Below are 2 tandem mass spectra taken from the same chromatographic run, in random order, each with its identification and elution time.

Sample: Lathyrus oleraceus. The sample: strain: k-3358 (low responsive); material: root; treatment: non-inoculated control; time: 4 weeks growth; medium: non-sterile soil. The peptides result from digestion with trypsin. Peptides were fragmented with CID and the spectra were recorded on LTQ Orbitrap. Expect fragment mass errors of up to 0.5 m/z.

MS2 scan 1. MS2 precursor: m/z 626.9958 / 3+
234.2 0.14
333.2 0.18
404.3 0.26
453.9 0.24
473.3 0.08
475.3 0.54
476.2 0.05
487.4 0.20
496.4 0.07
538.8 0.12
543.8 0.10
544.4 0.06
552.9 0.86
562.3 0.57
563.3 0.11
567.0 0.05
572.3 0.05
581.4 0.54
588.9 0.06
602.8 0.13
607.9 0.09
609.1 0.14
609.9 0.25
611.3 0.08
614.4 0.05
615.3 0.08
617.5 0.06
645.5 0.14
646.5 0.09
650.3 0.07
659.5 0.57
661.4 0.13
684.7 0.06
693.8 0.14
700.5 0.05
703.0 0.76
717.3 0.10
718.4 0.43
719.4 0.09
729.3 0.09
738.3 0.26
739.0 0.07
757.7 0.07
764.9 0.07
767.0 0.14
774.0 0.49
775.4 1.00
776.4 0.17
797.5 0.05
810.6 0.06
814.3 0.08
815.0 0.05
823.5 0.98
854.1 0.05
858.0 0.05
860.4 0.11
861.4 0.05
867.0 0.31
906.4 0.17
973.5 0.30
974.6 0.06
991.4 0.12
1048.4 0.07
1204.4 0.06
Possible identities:
1. SHFLIDFLMGGVSAAVSK, probability 99%
Identified fragments:
| m/z | ion |
|---|---|
| 234.2 | y2 |
| 333.2 | y3 |
| 404.3 | y4 |
| 475.3 | y5 |
| 562.3 | y6 |
| 661.4 | y7 |
| 718.4 | y8 |
| 775.4 | y9 |
| 906.4 | y10 |
| 453.9 | y10++ |
| 860.4 | b7 |
| 973.5 | b8 |
| 487.4 | b8++ |
| 552.9 | b9++ |
| 581.4 | b10++ |
| 609.9 | b11++ |
| 659.5 | b12++ |
| 703.0 | b13++ |
| 738.3 | b14++ |
| 774.0 | b15++ |
| 823.5 | b16++ |
| 867.0 | b17++ |
| 543.8 | b9-H2O++ |
| 572.3 | b10-H2O++ |
| 650.3 | b12-H2O++ |
| 693.8 | b13-H2O++ |
| 729.3 | b14-H2O++ |
| 764.9 | b15-H2O++ |
| 858.0 | b17-H2O++ |
| 476.2 | y5 isotope |
| 563.3 | y6 isotope |
| 719.4 | y8 isotope |
| 776.4 | y9 isotope |
| 861.4 | b7 isotope |
| 974.6 | b8 isotope |
RT: 119.5 min

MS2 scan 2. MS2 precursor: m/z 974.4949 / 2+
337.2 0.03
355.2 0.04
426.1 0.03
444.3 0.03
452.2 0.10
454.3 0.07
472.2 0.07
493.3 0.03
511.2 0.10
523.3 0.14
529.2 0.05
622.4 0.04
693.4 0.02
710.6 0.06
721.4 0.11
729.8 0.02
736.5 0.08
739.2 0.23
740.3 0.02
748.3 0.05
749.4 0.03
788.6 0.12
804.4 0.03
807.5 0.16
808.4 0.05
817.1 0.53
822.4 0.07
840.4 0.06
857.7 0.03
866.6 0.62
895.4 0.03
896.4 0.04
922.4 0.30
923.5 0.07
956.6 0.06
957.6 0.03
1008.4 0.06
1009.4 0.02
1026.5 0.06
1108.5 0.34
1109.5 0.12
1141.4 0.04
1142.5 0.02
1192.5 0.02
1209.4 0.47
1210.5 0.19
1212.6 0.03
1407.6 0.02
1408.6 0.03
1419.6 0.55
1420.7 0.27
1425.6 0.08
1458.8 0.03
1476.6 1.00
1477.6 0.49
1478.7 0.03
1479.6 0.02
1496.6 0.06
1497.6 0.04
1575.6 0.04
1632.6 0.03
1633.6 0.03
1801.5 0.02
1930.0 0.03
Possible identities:
1. SEVGVGPITWDANVASFAK, probability 99%
Identified fragments:
| m/z | ion |
|---|---|
| 452.2 | y4 |
| 523.3 | y5 |
| 622.4 | y6 |
| 736.5 | y7 |
| 807.5 | y8 |
| 922.4 | y9 |
| 1108.5 | y10 |
| 1209.4 | y11 |
| 1419.6 | y13 |
| 710.6 | y13++ |
| 1476.6 | y14 |
| 1575.6 | y15 |
| 788.6 | y15++ |
| 1632.6 | y16 |
| 817.1 | y16++ |
| 866.6 | y17++ |
| 472.2 | b5 |
| 529.2 | b6 |
| 840.4 | b9 |
| 1026.5 | b10 |
| 1141.4 | b11 |
| 1212.6 | b12 |
| 1425.6 | b14 |
| 1496.6 | b15 |
| 1192.5 | y11-NH3 |
| 1458.8 | y14-H2O |
| 355.2 | b4-H2O |
| 454.3 | b5-H2O |
| 511.2 | b6-H2O |
| 721.4 | b8-H2O |
| 822.4 | b9-H2O |
| 1008.4 | b10-H2O |
| 1407.6 | b14-H2O |
| 1408.6 | b14-NH3 |
| 444.3 | a5 |
| 739.2 | b8 or y14++ |
| 808.4 | y8 isotope |
| 923.5 | y9 isotope |
| 1009.4 | b10-H2O isotope |
| 1109.5 | y10 isotope |
| 1142.5 | b11 isotope |
| 1210.5 | y11 isotope |
| 1420.7 | y13 isotope |
| 1477.6 | y14 isotope |
| 1497.6 | b15 isotope |
| 1633.6 | y16 isotope |
RT: 98.9 min